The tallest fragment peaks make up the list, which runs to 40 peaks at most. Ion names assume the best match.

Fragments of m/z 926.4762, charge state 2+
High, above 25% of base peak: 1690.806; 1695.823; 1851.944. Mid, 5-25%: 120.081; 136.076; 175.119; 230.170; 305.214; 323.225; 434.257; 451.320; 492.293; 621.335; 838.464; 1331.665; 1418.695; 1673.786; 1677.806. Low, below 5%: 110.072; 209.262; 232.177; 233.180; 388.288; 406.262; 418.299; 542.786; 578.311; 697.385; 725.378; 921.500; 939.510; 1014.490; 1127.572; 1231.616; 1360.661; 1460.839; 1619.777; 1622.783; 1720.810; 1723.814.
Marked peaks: 175.119 -> y1+ +R, 492.293 -> y4+ +FLG, 621.335 -> y5+ +E, 1014.490 -> y8+ +TYE, 1127.572 -> y9+ +L, 1331.665 -> y11+ +GF, 1418.695 -> y12+ +S, 434.257 -> b1+ +(+304.21)-E, 578.311 -> b3+ +SG, 725.378 -> b4+ +F, 838.464 -> b5+ +L, 939.510 -> b6+ +T, 1231.616 -> b8+ +YE, 1360.661 -> b9+ +E, 921.500 -> b6-H2O+, 406.262 -> a1+, 697.385 -> a4+, 1851.944 -> precursor+, 120.081 -> imm F, 136.076 -> imm Y, 305.214 -> tag ion
Sequence: (+304.21)-ESGFLTYEEFLGR 99%
PTMs: a TMTpro tag on the N-terminus
Monoisotopic mass: 1850.9375 Da
From protein: RING finger protein 141 (RNF141, A0A9F2QWZ4)
Observed mass: 1850.938 Da

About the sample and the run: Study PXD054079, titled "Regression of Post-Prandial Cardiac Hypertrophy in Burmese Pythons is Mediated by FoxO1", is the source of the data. The sample was taken from Python bivittatus. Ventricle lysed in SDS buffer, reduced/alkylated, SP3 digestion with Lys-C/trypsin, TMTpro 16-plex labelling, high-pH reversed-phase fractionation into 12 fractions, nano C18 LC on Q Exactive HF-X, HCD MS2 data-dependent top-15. The sample: material: heart ventricle tissue; mixed: pooled feeding timepoints (TMT multiplex). The protease here was trypsin. The instrument was Q Exactive HF-X. Processing: isotope clusters collapsed and converted to charge 1; other peaks left as measured.